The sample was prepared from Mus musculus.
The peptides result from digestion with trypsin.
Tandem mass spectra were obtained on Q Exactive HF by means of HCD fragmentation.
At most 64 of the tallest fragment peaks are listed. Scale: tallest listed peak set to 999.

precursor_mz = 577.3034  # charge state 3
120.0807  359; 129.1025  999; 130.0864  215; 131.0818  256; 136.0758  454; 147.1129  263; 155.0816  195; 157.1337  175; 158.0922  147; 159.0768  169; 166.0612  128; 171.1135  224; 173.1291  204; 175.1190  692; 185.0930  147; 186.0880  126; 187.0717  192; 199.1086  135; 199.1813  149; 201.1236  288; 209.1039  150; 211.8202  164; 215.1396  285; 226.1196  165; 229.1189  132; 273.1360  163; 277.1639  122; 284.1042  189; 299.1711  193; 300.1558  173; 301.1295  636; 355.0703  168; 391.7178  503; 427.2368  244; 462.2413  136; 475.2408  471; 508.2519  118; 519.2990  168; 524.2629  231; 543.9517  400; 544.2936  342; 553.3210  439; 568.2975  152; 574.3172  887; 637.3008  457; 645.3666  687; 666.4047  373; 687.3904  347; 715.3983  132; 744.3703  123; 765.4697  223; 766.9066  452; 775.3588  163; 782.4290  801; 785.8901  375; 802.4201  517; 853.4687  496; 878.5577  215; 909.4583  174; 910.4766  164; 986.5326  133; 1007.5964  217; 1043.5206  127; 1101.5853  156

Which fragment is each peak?
  175.1190 y1
  475.2408 y3
  574.3172 y4
  687.3904 y5
  802.4201 y6
  986.5326 y8
  1101.5853 y9
  715.3983 y12++
  301.1295 b2
  744.3703 b6
  1043.5206 b9
  158.0922 y1-NH3
  910.4766 b8-H2O
  273.1360 a2
  300.1558 int DAL
  136.0758 immonium Y

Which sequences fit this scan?
YHTVKDALDIVYHR
P(correct): 99%
Probable second peptide in the scan: TPGAMEHELVLHQLR [z=3] - b2 199.1086, y4 553.3210, y5 666.4047, y6 765.4697, y7 878.5577, y8 1007.5964